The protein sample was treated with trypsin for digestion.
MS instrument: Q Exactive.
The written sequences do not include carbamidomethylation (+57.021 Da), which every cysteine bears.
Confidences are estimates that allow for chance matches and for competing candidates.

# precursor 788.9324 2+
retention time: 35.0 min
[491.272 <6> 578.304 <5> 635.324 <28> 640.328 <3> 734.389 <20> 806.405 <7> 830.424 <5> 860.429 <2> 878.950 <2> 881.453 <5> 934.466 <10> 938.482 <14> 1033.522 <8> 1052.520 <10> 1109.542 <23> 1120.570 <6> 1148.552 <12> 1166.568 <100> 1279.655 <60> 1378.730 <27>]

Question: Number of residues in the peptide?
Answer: It has 16 residues.

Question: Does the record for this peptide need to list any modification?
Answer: Negative.

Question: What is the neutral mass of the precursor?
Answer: 1575.850 Da, from (m/z − 1.00728) × 2.

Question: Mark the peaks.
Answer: y4 = 491.272, y5 = 578.304, y6 = 635.324, y7 = 734.389, y8 = 881.453, y9 = 938.482, y10 = 1052.520, y11 = 1109.542, y12 = 1166.568, y13 = 1279.655, y13(2+) = 640.328, y14 = 1378.730, y12-H2O = 1148.552

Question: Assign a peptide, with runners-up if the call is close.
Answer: VVVLGGNGFVGSAICK
Confidence: 0.99

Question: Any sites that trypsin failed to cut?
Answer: None present.

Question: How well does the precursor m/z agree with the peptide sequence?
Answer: Calculation gives m/z 788.9294, hence an error of +3.8 ppm.

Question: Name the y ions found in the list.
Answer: y4, y5, y6, y7, y8, y9, y10, y11, y12, y13 and y14.